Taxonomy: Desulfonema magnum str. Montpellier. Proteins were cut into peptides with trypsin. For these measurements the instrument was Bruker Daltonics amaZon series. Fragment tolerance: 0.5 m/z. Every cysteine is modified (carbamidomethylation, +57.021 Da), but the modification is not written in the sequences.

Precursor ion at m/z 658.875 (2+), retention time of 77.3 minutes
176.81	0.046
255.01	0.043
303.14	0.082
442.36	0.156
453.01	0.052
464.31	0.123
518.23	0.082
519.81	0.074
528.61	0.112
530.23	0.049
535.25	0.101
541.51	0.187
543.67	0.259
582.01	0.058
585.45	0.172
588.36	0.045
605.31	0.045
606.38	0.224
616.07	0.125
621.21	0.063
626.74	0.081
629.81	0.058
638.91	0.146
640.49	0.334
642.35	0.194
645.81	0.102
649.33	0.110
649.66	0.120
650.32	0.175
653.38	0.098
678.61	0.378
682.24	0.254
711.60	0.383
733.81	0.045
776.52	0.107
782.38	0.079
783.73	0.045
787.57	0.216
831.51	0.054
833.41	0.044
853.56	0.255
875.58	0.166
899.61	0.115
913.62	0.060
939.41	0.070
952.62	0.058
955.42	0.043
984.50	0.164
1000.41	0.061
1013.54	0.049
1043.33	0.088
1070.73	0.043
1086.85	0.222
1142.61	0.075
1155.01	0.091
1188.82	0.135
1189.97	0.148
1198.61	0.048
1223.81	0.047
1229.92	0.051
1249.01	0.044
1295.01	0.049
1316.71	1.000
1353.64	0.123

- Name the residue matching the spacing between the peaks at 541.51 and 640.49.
  The spacing comes out at 98.98. That corresponds to valine (V), residue mass 99.07.

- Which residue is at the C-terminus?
  R (arginine).

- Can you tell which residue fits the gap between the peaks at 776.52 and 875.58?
  The separation is 99.06, consistent with valine (V) at residue mass 99.07.

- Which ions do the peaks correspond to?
  442.36 y4; 541.51 y5; 640.49 y6; 711.60 y7; 853.56 y9; 984.50 y10; 1188.82 y12; 464.31 b4; 535.25 b5; 606.38 b6; 776.52 b8; 875.58 b9; 1142.61 b12; 518.23 b5-NH3; 588.36 b6-H2O

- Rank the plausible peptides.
  KGFMAAAVVPAVR, 99%